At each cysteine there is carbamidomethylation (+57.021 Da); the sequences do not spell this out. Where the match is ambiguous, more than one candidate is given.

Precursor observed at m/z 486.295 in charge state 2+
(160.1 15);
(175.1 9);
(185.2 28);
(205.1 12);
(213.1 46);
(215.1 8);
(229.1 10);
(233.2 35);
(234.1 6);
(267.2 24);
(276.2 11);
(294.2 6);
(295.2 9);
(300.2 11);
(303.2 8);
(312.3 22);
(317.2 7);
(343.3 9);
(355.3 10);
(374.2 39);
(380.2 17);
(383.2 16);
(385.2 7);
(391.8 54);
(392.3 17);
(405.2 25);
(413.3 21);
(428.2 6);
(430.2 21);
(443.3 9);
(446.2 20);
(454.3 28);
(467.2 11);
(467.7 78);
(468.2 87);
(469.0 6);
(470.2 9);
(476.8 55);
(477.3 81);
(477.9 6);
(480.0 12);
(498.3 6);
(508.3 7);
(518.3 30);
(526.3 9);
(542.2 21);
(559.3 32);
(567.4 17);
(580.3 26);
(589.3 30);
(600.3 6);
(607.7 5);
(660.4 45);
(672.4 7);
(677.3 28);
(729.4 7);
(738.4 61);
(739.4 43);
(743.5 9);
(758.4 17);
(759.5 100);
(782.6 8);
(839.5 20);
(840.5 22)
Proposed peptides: {"VLVAALETR": "99%"}
Modifications: none; Elemental formula: C43H78N12O13; Theoretical neutral mass: 970.5811 Da; Intensity explained: 35%; Bond coverage: 7 of 8; Protein match: Vps53 N-terminal domain-containing protein (AB1Y20_009447, A0AB34K1H0); Residues: 567-575; Taxon: Prymnesium parvum
Annotated peaks: 175.1 [y(1)], 185.2 [a(2)], 213.1 [b(2)], 276.2 [y(2)], 294.2 [b(3)-H2O], 295.2 [y(5)^2 or b(3)-NH3], 312.3 [b(3)], 355.3 [a(4)], 383.2 [b(4)], 405.2 [y(3)], 454.3 [b(5)], 477.3 [parent-H2O^2], 518.3 [y(4)], 567.4 [b(6)], 589.3 [y(5)], 660.4 [y(6)], 759.5 [y(7)]

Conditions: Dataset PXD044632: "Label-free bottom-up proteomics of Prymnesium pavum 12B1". Biological source: Prymnesium parvum. enzyme=trypsin. Instrument: Orbitrap Fusion, CID. The fragment scans are low resolution (about ±0.5 m/z).